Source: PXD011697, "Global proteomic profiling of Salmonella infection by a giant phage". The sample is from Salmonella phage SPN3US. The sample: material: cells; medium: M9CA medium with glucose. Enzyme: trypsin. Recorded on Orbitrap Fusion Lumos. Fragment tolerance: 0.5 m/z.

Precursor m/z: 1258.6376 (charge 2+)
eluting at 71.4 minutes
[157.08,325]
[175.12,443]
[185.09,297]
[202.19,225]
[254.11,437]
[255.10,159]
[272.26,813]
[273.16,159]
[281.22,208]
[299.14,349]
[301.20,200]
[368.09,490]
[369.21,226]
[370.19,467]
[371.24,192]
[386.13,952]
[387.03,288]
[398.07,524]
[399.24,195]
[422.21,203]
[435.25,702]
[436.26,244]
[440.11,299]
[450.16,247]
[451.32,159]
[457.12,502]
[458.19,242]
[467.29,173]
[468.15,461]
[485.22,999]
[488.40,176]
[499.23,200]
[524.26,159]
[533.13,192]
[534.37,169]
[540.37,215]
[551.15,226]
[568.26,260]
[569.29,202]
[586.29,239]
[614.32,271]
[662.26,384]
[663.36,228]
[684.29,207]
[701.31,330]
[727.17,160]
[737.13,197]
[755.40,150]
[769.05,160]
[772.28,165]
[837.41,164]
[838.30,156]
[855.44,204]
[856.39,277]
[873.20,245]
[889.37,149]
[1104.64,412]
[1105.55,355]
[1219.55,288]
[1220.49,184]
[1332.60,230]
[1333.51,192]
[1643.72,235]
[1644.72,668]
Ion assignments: {"157.08": "a2", "175.12": "y1", "185.09": "b2", "254.11": "b3-18 or y2-18", "272.26": "y2", "368.09": "b4-18", "386.13": "b4", "387.03": "b4 13C", "435.25": "y3", "436.26": "y3 13C", "467.29": "b5-18", "468.15": "b5-17", "485.22": "b5", "568.26": "b6-18", "586.29": "b6", "662.26": "y5", "684.29": "b7-17", "701.31": "b7", "755.40": "b8-17", "772.28": "b8", "855.44": "b9-18", "856.39": "b9-17", "873.20": "y15(2+) or b9", "889.37": "y7", "1104.64": "y9", "1105.55": "y9 13C", "1219.55": "y10", "1220.49": "y10 13C", "1332.60": "y11", "1333.51": "y11 13C"}
Candidate: SPSNVTDATPTLLDTNQVQVYPR
Estimated confidence: confident
Also possible: none close
Modifications: none; Calculated monoisotopic mass: 2515.2554 Da; Mass error: +2.1 ppm; Matched intensity: 57%; Bonds covered: 14 of 22; Species: Salmonella phage; Termini: one end was not made by the enzyme